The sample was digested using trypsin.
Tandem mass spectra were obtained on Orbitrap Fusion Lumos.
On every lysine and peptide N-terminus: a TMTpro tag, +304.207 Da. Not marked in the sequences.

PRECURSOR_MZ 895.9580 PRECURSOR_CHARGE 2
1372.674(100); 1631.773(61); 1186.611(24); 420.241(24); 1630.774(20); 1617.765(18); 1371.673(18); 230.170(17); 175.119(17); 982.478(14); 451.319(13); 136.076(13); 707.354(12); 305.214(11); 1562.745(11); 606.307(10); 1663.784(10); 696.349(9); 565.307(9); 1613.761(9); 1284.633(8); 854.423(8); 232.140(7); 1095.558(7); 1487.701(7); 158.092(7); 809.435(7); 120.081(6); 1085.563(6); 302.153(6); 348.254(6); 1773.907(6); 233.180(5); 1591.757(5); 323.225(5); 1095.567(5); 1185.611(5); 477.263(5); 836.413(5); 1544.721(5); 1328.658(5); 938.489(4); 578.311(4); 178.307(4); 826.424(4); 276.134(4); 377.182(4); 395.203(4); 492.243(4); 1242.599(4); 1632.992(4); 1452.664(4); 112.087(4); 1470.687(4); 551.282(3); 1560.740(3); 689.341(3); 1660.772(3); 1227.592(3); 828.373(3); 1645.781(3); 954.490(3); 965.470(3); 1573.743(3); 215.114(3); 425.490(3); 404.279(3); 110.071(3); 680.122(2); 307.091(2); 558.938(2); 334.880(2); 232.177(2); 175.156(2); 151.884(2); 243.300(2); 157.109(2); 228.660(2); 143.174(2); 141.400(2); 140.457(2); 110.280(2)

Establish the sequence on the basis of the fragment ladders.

The 2+ precursor at m/z 895.9580 corresponds to a neutral mass of 1789.901 Da.

With water plus a proton (19.018) as the starting point, the y ladder from the C-terminus reads:
y1 175.119: +156.101 = R
y2 232.140: +57.021 = G
y3 395.203: +163.063 = Y
y5 565.307: +170.104 = a gap, perhaps A + V, or G + L/I
y6 696.349: +131.042 = M
y7 809.435: +113.086 = L/I
y? 1185.611: +376.176 = an open gap
y? 1371.673: +186.062 = a gap, perhaps W, or A + D, or E + G
MH+ - last y ion: 419.24 = D with the terminal +304.21

b ladder, read from the N-terminal end, beginning with a proton (1.007):
b1 420.241: +419.234 = D with the terminal +304.21
b2 477.263: +57.022 = G
b3 606.307: +129.044 = E
b4 707.354: +101.047 = T
b5 854.423: +147.069 = F
b6 982.478: +128.055 = Q
b7 1095.567: +113.089 = L/I

Partial sequence: DGETFQLM(170.104 Da)YGR. Each L may be isoleucine.

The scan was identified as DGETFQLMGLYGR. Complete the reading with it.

- GL: calculated 170.106, observed 170.104
The whole peptide comes to 1789.899 Da, against 1789.901 measured.

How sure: 99%
Assignments: 420.241 (b1); 1371.673 (y12); 175.119 (y1); 982.478 (b6); 136.076 (Y immonium); 707.354 (b4); 305.214 (whole tag); 606.307 (b3); 696.349 (y6); 565.307 (y5); 854.423 (b5); 232.140 (y2); 158.092 (y1-NH3); 809.435 (y7); 120.081 (F immonium); 302.153 (int(LMG)); 1095.567 (b7); 1185.611 (y10); 477.263 (b2); 836.413 (b5-H2O); 578.311 (a3); 826.424 (a5); 377.182 (int(TFQ)); 395.203 (y3); 112.087 (R-NH3 immonium); 689.341 (b4-H2O); 954.490 (a6); 215.114 (y2-NH3); 157.109 (y1-H2O)